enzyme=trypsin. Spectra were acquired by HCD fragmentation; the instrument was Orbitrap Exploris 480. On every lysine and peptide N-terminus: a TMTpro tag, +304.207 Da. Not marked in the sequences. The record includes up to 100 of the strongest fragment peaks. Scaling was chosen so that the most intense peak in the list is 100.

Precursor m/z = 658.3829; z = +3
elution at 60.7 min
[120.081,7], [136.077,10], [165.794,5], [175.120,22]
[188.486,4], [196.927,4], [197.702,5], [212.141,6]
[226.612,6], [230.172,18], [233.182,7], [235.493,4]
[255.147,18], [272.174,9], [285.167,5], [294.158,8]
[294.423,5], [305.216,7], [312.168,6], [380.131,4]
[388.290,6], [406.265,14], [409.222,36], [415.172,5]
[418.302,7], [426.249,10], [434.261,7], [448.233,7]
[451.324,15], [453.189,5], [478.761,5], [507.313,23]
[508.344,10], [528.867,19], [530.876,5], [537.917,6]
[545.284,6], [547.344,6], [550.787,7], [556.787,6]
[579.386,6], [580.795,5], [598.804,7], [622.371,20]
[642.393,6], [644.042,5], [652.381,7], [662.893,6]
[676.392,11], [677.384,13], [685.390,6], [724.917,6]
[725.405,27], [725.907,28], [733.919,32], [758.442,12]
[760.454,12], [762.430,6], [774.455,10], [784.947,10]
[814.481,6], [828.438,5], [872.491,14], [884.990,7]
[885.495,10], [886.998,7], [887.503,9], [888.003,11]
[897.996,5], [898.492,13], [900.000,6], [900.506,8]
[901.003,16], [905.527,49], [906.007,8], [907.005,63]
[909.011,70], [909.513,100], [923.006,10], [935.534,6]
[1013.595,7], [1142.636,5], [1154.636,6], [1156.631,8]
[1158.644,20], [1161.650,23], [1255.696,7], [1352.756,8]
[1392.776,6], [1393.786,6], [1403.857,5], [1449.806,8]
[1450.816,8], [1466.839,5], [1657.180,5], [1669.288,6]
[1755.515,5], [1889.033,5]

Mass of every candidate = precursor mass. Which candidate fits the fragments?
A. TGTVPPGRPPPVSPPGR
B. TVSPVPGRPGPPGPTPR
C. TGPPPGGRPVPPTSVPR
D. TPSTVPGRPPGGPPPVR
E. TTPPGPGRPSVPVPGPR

Option E. b and y ions with a match: 6 for A, 4 for B, 5 for C, 6 for D and 14 for E.

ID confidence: 0.99
Peaks accounted for:
- y9, 905.527
- y4-NH3, 409.222
- y15²⁺, 733.919
- y15-NH3²⁺ isotope, 725.907
- y15-NH3²⁺, 725.405
- b2, 507.313
- y1, 175.120
- y6, 622.371
- y2-NH3, 255.147
- b1, 406.265
- b5, 758.442
- b11²⁺, 676.392
- y4, 426.249
- b13²⁺, 774.455
- y2, 272.174
- y15-NH3 isotope, 1450.816
- y14-NH3, 1352.756
- y15-NH3, 1449.806
- y13-NH3, 1255.696
- parent-H2O³⁺, 652.381
- intact tag, 305.216
- y14²⁺, 685.390
- y3-NH3, 312.168
- b12²⁺, 724.917
- y15, 1466.839